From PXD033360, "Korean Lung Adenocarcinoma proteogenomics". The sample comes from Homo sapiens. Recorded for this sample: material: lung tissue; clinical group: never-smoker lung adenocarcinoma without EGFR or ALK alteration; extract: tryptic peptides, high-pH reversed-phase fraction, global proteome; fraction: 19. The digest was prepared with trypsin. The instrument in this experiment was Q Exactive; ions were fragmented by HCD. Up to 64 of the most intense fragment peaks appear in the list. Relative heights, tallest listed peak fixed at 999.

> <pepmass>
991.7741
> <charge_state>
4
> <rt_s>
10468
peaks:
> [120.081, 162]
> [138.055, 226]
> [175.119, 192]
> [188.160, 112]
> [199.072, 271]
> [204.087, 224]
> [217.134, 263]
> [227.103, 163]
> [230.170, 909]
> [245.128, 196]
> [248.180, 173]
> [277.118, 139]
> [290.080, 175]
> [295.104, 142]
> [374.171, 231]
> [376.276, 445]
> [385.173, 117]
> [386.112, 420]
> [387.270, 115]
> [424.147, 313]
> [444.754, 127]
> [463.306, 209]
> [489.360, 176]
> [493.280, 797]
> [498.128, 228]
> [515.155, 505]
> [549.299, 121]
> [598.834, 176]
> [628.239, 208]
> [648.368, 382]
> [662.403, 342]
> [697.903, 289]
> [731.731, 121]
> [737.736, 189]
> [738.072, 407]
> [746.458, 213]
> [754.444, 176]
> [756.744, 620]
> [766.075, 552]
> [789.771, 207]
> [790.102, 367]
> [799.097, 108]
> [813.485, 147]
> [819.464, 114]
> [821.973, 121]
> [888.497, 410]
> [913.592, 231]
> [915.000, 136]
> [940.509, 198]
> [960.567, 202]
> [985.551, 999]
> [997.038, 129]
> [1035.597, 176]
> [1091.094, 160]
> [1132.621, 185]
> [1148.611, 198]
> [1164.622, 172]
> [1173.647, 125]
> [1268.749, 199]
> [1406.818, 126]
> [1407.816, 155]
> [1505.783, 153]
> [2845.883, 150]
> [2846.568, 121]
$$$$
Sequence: [TMT6plex]-SAIRDNNPVVVLENELM[Oxidation]YGVPFEFPPEAQSK[TMT6plex] (90%)
Mods: a TMT 6/10/11-plex tag on the N-terminus, oxidation on M17 and a TMT 6/10/11-plex tag on K31; Elemental formula: C173[13C]8H281N41[15N]2O54S; Calculated mass: 3963.0494 Da; Intensity explained: 39%; Bond coverage: 13 of 30; Protein: Pyruvate dehydrogenase E1 component subunit beta, mitochondrial (PDHB, P11177); Taxon: Homo sapiens; Stretches of unproven order: S1-P8, E13-E15, L16-V20, P21-E23, P26-E27, A28-Q29
Marked peaks: 985.551 y7, 230.170 whole tag, 493.280 y7 2+, 376.276 y1, 888.497 y6, 648.368 b10 2+, 662.403 y4, 697.903 b11 2+, 374.171 PFE internal, 463.306 y2, 940.509 b15 2+, 1132.621 y8, 598.834 b9 2+, 754.444 b12 2+, 120.081 Imm-F, 1505.783 y11, 444.754 y6 2+, 549.299 b8 2+